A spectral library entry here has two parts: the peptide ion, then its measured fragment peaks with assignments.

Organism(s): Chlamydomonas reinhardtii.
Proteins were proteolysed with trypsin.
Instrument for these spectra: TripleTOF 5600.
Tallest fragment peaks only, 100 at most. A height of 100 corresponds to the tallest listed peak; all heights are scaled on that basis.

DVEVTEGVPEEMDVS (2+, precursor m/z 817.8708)
- 120.073, 14
- 127.080, 14
- 187.101, 86
- 187.107, 14 <a2>
- 199.103, 14
- 199.119, 14
- 213.080, 14
- 215.095, 42
- 215.102, 42 <b2>
- 227.098, 86
- 231.090, 14
- 243.075, 14
- 244.120, 14
- 247.075, 28
- 253.077, 14
- 288.112, 28
- 312.152, 14
- 328.143, 14
- 344.141, 42
- 344.147, 86 <b3>
- 344.155, 42
- 356.136, 42
- 356.147, 100
- 356.157, 28
- 358.113, 14
- 359.192, 14
- 376.118, 14
- 383.146, 14
- 387.197, 14
- 395.183, 14
- 425.210, 14 <b4-H2O>
- 427.181, 14
- 443.206, 28
- 443.221, 28 <b4>
- 451.180, 14 <y4>
- 455.151, 14
- 471.185, 14
- 482.229, 14
- 487.188, 14
- 487.194, 14
- 487.215, 14
- 502.220, 14
- 516.245, 14
- 544.277, 28
- 556.219, 14
- 556.226, 28
- 556.232, 28
- 556.272, 14
- 583.277, 14
- 584.204, 14
- 584.219, 28
- 601.293, 14
- 602.198, 14
- 602.217, 56
- 602.229, 71
- 602.243, 56
- 611.296, 14
- 615.308, 14
- 631.271, 14
- 657.272, 14
- 673.309, 28 <b6>
- 701.298, 28
- 712.305, 14 <b7-H2O>
- 730.335, 14 <b7>
- 730.348, 14
- 742.344, 14
- 758.305, 14
- 788.337, 14
- 806.301, 28
- 806.313, 14
- 806.329, 28 <y7>
- 806.341, 28
- 806.357, 56
- 806.365, 14
- 806.383, 14
- 807.316, 14
- 811.345, 14
- 811.418, 14
- 829.369, 14
- 829.391, 14
- 829.397, 28 <b8>
- 829.409, 14
- 829.419, 14
- 970.496, 14
Estimated confidence: 99%

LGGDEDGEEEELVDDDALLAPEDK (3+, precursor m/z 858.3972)
- 102.051, 6
- 129.573, 6
- 147.109, 6
- 185.051, 6
- 209.089, 6
- 226.115, 6
- 226.122, 6
- 227.099, 11
- 227.108, 6
- 231.051, 11
- 240.135, 6
- 243.129, 6
- 244.126, 6 <y2-H2O>
- 244.165, 17
- 245.073, 6
- 259.089, 6
- 259.094, 6
- 262.126, 11
- 262.135, 50 <y2>
- 262.153, 6
- 263.151, 6
- 298.103, 6
- 300.150, 6
- 302.093, 17
- 342.118, 22
- 342.132, 11 <int. PED>
- 342.134, 11
- 343.166, 6 <b4>
- 346.071, 6
- 346.082, 11
- 346.090, 22 <int. DDD>
- 352.113, 6
- 360.145, 6
- 373.156, 6
- 373.169, 6
- 373.170, 6 <y3-H2O>
- 388.130, 6
- 399.108, 6
- 412.175, 6
- 413.240, 6 <int. DALL>
- 415.195, 6
- 417.107, 6
- 417.115, 6
- 417.128, 6 <int. GDED>
- 417.130, 6
- 427.151, 6
- 441.163, 6
- 452.221, 11
- 453.209, 6
- 470.229, 11 <y4-H2O>
- 472.206, 6 <b5>
- 480.274, 6
- 488.166, 6
- 488.210, 28
- 488.225, 89
- 488.232, 95 <y4>
- 488.238, 100
- 488.244, 78
- 488.250, 33
- 488.258, 17
- 504.256, 11
- 526.251, 6
- 530.201, 6
- 530.217, 6
- 531.177, 6
- 541.295, 6
- 558.220, 6
- 558.234, 6
- 558.260, 6
- 559.262, 33
- 559.272, 45 <y5>
- 559.280, 50
- 559.295, 17
- 569.224, 6 <b6-H2O>
- 582.277, 6
- 587.235, 6 <b6>
- 616.248, 6
- 619.305, 6
- 643.297, 6
- 651.334, 6
- 658.269, 6
- 672.340, 11
- 672.353, 11 <y6>
- 672.365, 17
- 672.376, 22
- 686.784, 6
- 785.448, 11 <y7>
- 856.476, 11 <y8>
- 1031.400, 11 <b10>
- 1086.522, 11 <y10>
- 1086.564, 11
- 1142.401, 11 <b11-H2O>
- 1160.419, 11 <b11>
- 1160.428, 11
- 1160.452, 17
- 1160.495, 11
- 1201.559, 11 <y11>
- 1201.584, 11
- 1202.574, 17
- 1273.522, 22 <b12>
Estimated confidence: 99%

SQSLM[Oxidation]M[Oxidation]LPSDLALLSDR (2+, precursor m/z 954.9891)
- 128.756, 10
- 175.112, 10
- 216.089, 10
- 228.130, 10
- 262.130, 10
- 268.095, 10
- 285.113, 10
- 290.143, 10 <y2>
- 295.083, 10
- 300.113, 10
- 303.121, 10
- 344.148, 10
- 377.175, 20 <y3>
- 408.163, 10 <int. LM[Oxidation]M[Oxidation]>
- 414.191, 10
- 436.221, 10
- 448.233, 10
- 473.247, 10
- 480.212, 10
- 490.258, 10
- 490.260, 10 <y4>
- 515.282, 10
- 544.273, 20
- 603.350, 20 <y5>
- 646.278, 10
- 675.248, 10
- 692.285, 10 <b6-H2O>
- 747.368, 10 <y13^2>
- 787.474, 20 <y7>
- 787.503, 10
- 823.386, 10
- 989.506, 10
- 989.555, 10
- 1086.521, 10
- 1086.571, 60 <y10>
- 1086.596, 100
- 1086.610, 40
- 1086.625, 30
- 1086.632, 30
- 1086.651, 20
- 1086.666, 10
- 1086.712, 10
- 1087.625, 40
- 1199.661, 20 <y11>
- 1199.715, 20
- 1429.792, 10
Estimated confidence: 99%

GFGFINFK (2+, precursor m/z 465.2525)
- 120.075, 37
- 120.078, 12 <imm. F>
- 177.097, 25
- 177.101, 12 <a2>
- 205.094, 12 <b2>
- 262.119, 12 <b3>
- 294.173, 12
- 294.183, 12 <y2>
- 381.180, 12
- 391.176, 12 <b4-H2O>
- 456.247, 12 <precursor-H2O^2>
- 521.304, 12 <y4>
- 521.318, 12
- 579.298, 12
- 668.382, 25 <y5>
- 725.376, 12
- 725.402, 100 <y6>
- 725.420, 88
- 725.444, 37
Estimated confidence: 99%